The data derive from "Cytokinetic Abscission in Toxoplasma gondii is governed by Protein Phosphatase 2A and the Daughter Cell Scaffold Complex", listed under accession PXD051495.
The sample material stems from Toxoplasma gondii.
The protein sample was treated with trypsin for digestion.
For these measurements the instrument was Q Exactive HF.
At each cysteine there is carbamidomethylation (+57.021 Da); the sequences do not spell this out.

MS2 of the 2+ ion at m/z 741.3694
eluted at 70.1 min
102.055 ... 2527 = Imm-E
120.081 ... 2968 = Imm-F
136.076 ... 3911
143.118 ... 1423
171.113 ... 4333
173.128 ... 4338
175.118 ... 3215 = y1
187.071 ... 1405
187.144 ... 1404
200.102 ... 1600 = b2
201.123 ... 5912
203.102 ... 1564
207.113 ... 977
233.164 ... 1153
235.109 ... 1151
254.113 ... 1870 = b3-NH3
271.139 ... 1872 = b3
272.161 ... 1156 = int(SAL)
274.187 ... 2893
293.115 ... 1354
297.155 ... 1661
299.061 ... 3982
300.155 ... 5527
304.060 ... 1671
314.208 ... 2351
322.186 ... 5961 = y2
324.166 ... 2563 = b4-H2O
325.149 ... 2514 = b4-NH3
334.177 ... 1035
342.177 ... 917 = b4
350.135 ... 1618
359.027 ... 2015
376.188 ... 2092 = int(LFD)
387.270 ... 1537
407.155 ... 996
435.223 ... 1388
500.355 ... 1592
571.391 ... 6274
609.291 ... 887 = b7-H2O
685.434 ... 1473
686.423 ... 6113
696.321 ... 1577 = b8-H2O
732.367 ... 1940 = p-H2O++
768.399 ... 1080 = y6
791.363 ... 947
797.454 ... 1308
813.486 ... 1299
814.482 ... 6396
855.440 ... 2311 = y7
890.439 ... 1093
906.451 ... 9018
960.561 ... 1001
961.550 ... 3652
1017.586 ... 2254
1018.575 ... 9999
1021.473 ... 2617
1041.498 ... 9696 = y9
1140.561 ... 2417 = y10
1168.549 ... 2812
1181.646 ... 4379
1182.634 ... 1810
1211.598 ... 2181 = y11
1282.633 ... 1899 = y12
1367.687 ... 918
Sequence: QAAAVGESALFDFR [99%]
PTMs: none
Molecular formula: C66H100N18O21
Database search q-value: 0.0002
Precursor neutral mass: 1480.724 Da
Order not shown by the fragments: Q1-A2, G6-E7, A9-D12
Probable co-eluting peptide: LGEYGFQNALIVR, 2+, precursor 740.40. Ions: b2 171.113; y2 274.187; b3 300.155; y3 387.270; y4 500.355; y5 571.391; y6 685.434; y8 960.561; y9 1017.586